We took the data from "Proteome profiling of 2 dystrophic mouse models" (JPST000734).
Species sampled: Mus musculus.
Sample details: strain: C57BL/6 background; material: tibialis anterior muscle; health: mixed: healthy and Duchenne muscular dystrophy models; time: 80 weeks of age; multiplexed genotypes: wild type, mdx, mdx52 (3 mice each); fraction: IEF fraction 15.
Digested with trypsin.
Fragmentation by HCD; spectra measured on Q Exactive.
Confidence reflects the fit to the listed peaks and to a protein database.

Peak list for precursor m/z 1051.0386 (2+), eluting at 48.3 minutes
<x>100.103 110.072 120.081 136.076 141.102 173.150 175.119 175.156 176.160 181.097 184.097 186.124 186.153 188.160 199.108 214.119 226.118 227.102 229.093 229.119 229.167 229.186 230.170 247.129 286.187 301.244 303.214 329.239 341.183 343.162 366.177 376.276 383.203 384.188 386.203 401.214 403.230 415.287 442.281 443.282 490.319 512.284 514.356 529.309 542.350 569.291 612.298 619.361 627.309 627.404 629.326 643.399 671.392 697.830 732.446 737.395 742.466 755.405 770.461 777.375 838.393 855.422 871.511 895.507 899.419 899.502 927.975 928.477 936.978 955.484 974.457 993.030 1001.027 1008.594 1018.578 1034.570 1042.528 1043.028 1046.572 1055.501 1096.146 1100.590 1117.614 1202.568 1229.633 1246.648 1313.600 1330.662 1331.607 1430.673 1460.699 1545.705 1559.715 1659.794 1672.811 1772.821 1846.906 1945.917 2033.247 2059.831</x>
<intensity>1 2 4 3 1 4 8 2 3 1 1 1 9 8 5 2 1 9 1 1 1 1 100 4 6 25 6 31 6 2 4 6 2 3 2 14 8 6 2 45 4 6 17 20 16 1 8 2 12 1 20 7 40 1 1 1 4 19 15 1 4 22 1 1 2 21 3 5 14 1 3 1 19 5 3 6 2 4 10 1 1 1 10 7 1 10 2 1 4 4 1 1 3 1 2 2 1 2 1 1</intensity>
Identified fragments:
- y(1) +R, 175.119
- y(3) +PE, 401.214
- y(5) +PE, 627.309
- y(8) +FAE, 974.457
- y(10) +VE, 1202.568
- y(11) +E, 1331.607
- y(12) +V, 1430.673
- b(3) +[TMT6plex]-K[Succinyl]VN, 671.392
- b(4) +V, 770.461
- b(5) +E, 899.502
- y(3)-H2O, 383.203
- y(3)-NH3, 384.188
- y(11)-H2O, 1313.600
- b(8)-NH3 2+, 629.326
- a(3), 643.399
- a(4), 742.466
- a(5), 871.511
- parent-NH3 2+, 1042.528
- int. NVE, 343.162
- imm F, 120.081
- tag ion, 230.170
- parent-NH3 2+ iso1, 1043.028
Match: [TMT6plex]-K[Succinyl]VNVEVEFAEPEPER
Assignment confidence: 85%
Modifications: a TMT 6/10/11-plex tag on the N-terminus and succinylation on K1; Monoisotopic mass: 2100.0578 Da; Error: +2.3 ppm; Bonds covered: 7 of 14; Protein: Titin (Ttn, A2ASS6); Protein positions: 1650-1664; Organism: Mus musculus; Measured neutral mass: 2100.063 Da; Cleavage: one end was not made by the enzyme